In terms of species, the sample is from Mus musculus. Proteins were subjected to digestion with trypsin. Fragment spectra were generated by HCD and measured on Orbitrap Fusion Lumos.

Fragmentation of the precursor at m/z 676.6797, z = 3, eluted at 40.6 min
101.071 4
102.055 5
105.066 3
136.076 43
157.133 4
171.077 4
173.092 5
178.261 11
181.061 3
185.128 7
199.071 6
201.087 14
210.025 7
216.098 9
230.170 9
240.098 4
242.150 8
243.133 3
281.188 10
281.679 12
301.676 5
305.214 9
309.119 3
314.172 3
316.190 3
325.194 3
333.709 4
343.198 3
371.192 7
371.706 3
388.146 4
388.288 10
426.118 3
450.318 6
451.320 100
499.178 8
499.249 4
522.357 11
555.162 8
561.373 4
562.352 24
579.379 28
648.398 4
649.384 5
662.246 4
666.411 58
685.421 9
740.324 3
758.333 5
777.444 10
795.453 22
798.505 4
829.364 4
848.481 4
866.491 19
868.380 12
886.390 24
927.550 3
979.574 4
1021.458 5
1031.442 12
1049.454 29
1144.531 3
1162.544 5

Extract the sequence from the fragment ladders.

Precursor m/z = 676.6797, charge = 3+, neutral mass = 2027.017 Da.

y series, read from the C-terminus, beginning at water plus a proton (19.018):
y1 451.320: +432.302 = K(+304.21)
y2 579.379: +128.059 = Q
y3 666.411: +87.032 = S
y4 795.453: +129.042 = E
y5 866.491: +71.038 = A
y6 979.574: +113.083 = L/I
From the end of the y ladder to the whole peptide (MH+): 1048.45 = an unassigned stretch

Starting from a proton (1.007), the b series reads from the N-terminus:
b(n) 242.150: +241.143 = a gap (could be L/I + Q, in either order)
b(n) 371.192: +129.042 = E
b(n) 499.249: +128.057 = Q
b(n) 758.333: +259.084 = a gap (could be C(+57.02) + V, or M + Q, in either order)
b(n) 829.364: +71.031 = A
b(n) 886.390: +57.026 = G
b(n) 1049.454: +163.064 = Y
b(n) 1162.544: +113.090 = L/I

The steps fix <gap 241.143>EQ<gap 259.084>AGYLAESQK(tmtpro), where a mass stands for residues that they leave open. I and L are not distinguished.

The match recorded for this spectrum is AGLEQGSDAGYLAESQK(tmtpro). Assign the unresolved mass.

Gap 241.143 -> AGL (241.143)
Gap 259.084 -> GSD (259.080)
Peptide mass: 2027.013 Da (calculated).

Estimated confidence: very high
Fragment matches: a2 at 101.071 | E immonium at 102.055 | Y immonium at 136.076 | internal LA-CO at 157.133 | internal AE-CO at 173.092 | internal LA at 185.128 | internal AE at 201.087 | internal SQ at 216.098 | b3 at 242.150 | internal LE at 243.133 | y2-NH3++ at 281.679 | intact tag at 305.214 | internal LAE at 314.172 | y3-NH3++ at 325.194 | y3++ at 333.709 | a4 at 343.198 | b4 at 371.192 | internal QGSD at 388.146 | y1 at 451.320 | b5 at 499.249 | y2-NH3 at 562.352 | y2 at 579.379 | y3-H2O at 648.398 | y3-NH3 at 649.384 | y3 at 666.411 | b8-H2O at 740.324 | b8 at 758.333 | y4-H2O at 777.444 | y4 at 795.453 | b9 at 829.364 | y5-H2O at 848.481 | y5 at 866.491 | b10-H2O at 868.380 | b10 at 886.390 | y6 at 979.574 | a11 at 1021.458 | b11-H2O at 1031.442 | b11 at 1049.454 | b12-H2O at 1144.531 | b12 at 1162.544